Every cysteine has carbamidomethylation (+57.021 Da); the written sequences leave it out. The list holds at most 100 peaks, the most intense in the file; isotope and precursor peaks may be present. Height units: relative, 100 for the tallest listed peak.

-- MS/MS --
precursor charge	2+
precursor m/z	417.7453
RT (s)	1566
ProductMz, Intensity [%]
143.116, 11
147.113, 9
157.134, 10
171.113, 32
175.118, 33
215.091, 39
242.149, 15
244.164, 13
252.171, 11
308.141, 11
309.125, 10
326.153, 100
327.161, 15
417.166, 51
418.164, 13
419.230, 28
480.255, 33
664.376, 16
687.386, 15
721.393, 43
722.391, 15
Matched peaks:
* 143.116 = a2+
* 171.113 = b2+
* 175.118 = y1+
* 242.149 = b3+
* 419.230 = int(AIAY)
* 480.255 = y4+
* 664.376 = y6+
* 721.393 = y7+
* 722.391 = y7+ iso1
Peptide: IGAIAYAR, probability 99%
Elemental formula: C38H63N11O10; Calculated monoisotopic mass: 833.4759 Da; Share of listed intensity explained: 43%; Cleavages seen: 5 of 7; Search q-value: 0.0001; From protein: CTP synthase (pyrG, P9WHK7); Taxon: Mycobacterium tuberculosis

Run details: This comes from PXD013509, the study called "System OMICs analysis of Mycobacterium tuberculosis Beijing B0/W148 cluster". Species of origin: Mycobacterium tuberculosis. Conditions of this sample: material: cells; medium: Middlebrook 7H9 with OADC; extract: whole-cell lysate, in-gel trypsin digest. The enzyme used for digestion was trypsin. What were the spectra measured on? Q Exactive.